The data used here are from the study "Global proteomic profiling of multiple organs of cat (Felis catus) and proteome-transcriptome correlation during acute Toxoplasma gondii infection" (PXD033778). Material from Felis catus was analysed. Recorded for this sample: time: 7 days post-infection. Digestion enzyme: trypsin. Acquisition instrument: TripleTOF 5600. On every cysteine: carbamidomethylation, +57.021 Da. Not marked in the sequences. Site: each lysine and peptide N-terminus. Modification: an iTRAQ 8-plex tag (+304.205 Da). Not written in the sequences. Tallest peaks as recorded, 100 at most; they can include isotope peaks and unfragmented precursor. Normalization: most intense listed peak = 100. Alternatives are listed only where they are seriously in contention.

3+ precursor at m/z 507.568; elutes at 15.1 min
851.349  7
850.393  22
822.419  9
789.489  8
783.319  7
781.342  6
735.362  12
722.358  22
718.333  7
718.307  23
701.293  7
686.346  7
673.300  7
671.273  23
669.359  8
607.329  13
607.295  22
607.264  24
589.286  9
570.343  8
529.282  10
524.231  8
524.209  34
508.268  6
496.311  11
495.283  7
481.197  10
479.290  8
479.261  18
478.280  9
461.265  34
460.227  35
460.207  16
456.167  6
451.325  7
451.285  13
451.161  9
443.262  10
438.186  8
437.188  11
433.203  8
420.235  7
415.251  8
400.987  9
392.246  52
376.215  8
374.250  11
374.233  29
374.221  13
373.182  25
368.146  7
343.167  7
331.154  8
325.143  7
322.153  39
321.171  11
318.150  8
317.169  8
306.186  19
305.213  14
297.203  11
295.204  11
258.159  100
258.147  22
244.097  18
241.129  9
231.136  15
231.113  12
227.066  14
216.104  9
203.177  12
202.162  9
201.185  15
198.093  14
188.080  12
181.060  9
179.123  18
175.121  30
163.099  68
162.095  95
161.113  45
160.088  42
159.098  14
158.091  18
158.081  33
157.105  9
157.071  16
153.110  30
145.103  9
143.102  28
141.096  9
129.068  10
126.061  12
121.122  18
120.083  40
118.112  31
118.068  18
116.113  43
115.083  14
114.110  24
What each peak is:
- reporter, 114.110
- reporter, 116.113
- reporter, 118.112
- reporter, 121.122
- y1-NH3, 158.091
- y1, 175.121
- tag ion, 305.213
- y2, 322.153
- y3-CH4SO, 373.182
- b1, 392.246
- y3, 437.188
- a2, 451.285
- b2-H2O, 461.265
- y4, 524.209
- b3, 607.329
- y5, 671.273
- b4, 722.358
- y6-H2O, 781.342
Proposed peptide: SSQDQFSDM[+15.9949]R
ID confidence: 99%
Modified residues: oxidation on M9 | Elemental formula: C54[13C]7H97N18[15N]O24S | Cleavages seen: 8 of 9 | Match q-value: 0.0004 | From protein: LIM domain 7 (LMO7, A0ABI7W017) | Organism: Felis catus | Precursor neutral mass: 1519.682 Da | Order not shown by the fragments: S2-Q3